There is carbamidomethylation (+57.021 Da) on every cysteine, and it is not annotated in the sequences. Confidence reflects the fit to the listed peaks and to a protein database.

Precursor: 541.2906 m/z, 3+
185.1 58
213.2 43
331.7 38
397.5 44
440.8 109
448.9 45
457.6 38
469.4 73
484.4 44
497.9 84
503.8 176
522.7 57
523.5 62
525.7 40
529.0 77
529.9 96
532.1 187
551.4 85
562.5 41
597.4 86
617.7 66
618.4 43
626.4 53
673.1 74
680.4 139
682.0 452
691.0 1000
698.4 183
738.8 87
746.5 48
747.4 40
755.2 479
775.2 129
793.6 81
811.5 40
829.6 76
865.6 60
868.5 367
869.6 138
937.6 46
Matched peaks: 551.4 is y4 | 680.4 is y5 | 793.6 is y6 | 397.5 is y6++ | 440.8 is y7++ | 937.6 is y8 | 469.4 is y8++ | 562.5 is y9++ | 626.4 is y10++ | 691.0 is y11++ | 755.2 is y12++ | 503.8 is y12+++ | 829.6 is b7 | 738.8 is b12++ | 682.0 is y11-H2O++ | 497.9 is y12-H2O+++ | 811.5 is b7-H2O
Likeliest peptide: IKEQWGSLEEFKK
How sure: 99%
Elemental formula: C75H116N18O22 | Calculated monoisotopic mass: 1620.8512 Da | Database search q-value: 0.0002 | Taxon: Staphylococcus aureus | Precursor neutral mass: 1620.850 Da

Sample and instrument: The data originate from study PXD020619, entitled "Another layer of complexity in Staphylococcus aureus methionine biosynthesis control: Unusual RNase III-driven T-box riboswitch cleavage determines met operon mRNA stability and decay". The material is from Staphylococcus aureus subsp. aureus str. Newman. The protease here was trypsin. How were the ions fragmented? By CID. Low-resolution MS/MS; allow 0.5 m/z on fragment masses.